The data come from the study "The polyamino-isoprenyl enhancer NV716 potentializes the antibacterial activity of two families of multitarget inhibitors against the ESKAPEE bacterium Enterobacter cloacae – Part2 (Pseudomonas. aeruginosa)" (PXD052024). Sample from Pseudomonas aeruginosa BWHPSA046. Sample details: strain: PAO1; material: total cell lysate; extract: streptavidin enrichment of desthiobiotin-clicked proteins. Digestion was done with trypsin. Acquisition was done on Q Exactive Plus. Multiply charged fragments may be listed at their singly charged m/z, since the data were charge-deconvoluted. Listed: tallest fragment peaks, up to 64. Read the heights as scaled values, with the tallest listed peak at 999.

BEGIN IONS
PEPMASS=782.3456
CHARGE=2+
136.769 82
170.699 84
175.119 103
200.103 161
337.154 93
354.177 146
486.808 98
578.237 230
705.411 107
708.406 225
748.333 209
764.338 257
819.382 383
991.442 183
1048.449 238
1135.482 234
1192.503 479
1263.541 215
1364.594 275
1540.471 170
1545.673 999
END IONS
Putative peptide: QATAGSGGDAGLAC[Carbamidomethyl]D[Carbamidomethyl]R
ID confidence: 0.75
Measured neutral mass: 1562.677 Da
Fragment matches: {"175.12": "y1", "200.10": "b2", "354.18": "b4-H2O", "578.24": "y4", "748.33": "y6", "819.38": "y7", "991.44": "y9", "1048.45": "y10", "1135.48": "y11", "1192.50": "y12", "1263.54": "y13", "1364.59": "y14"}